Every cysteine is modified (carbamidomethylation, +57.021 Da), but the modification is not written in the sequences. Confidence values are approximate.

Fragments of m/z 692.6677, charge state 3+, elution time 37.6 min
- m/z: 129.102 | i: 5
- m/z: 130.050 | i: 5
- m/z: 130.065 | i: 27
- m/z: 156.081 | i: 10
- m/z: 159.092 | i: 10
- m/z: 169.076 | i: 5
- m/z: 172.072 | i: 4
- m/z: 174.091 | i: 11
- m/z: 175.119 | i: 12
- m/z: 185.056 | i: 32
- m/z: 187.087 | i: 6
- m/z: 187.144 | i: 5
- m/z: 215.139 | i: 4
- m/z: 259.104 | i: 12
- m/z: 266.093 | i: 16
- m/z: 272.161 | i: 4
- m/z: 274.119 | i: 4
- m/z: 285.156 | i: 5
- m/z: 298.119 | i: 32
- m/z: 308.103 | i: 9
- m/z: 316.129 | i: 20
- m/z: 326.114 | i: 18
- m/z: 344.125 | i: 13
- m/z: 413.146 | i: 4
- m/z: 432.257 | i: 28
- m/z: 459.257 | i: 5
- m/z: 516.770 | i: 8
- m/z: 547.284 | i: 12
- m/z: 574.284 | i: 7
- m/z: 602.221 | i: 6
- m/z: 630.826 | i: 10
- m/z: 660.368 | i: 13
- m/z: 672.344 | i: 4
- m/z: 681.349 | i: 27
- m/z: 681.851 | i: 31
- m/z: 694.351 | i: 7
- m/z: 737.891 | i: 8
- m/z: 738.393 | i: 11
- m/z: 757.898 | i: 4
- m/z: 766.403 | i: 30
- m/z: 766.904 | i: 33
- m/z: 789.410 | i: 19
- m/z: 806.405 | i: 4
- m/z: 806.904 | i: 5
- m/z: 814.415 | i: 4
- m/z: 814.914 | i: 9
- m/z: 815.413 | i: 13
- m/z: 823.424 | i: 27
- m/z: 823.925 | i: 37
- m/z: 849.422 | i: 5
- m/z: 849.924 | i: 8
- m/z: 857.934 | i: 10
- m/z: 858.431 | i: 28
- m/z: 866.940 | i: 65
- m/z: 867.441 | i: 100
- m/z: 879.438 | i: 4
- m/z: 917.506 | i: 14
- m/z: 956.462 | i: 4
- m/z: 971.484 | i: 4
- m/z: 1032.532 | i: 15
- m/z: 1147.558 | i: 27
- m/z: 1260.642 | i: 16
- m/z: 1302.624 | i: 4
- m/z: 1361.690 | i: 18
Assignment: [+42.0106]-DWSNGLTLDDKEIDKER
Match confidence: 85%
Modified residues: acetylation on the N-terminus
Theoretical neutral mass: 2074.9807 Da
Mass error: +0.3 ppm
Matched intensity: 79%
Backbone bonds with an ion: 14 of 16
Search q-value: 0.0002
Order taken from the database: D1-W2, K15-E16
Ion assignments: 175.119 -> y1 | 432.257 -> y3 | 547.284 -> y4 | 660.368 -> y5 | 789.410 -> y6 | 917.506 -> y7 | 459.257 -> y7²⁺ | 1032.532 -> y8 | 516.770 -> y8²⁺ | 1147.558 -> y9 | 574.284 -> y9²⁺ | 1260.642 -> y10 | 630.826 -> y10²⁺ | 1361.690 -> y11 | 681.349 -> y11²⁺ | 737.891 -> y12²⁺ | 766.403 -> y13²⁺ | 823.424 -> y14²⁺ | 866.940 -> y15²⁺ | 344.125 -> b2 | 602.221 -> b5 | 672.344 -> y11-H2O²⁺ | 814.415 -> y14-H2O²⁺ | 814.914 -> y14-NH3²⁺ | 857.934 -> y15-H2O²⁺ | 858.431 -> y15-NH3²⁺ | 326.114 -> b2-H2O | 413.146 -> b3-H2O | 130.050 -> a1 | 316.129 -> a2 | 172.072 -> NG internal | 187.144 -> LT-CO internal | 215.139 -> LT internal | 259.104 -> SNG internal | 272.161 -> GLT internal | 274.119 -> WS internal | 285.156 -> NGL internal | 159.092 -> imm(W) | 681.851 -> y11²⁺ iso1 | 738.393 -> y12²⁺ iso1 | 766.904 -> y13²⁺ iso1 | 815.413 -> y14-NH3²⁺ iso1 | 823.925 -> y14²⁺ iso1 | 867.441 -> y15²⁺ iso1

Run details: Derived from Prevotella intermedia ATCC 25611 = DSM 20706. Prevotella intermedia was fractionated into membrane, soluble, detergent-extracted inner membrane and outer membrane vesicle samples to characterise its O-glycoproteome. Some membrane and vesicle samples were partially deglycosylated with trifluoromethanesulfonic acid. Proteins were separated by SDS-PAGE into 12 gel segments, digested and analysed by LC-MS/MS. The sample: strain: ATCC 25611. Protease: trypsin. The data come from Orbitrap Fusion Lumos.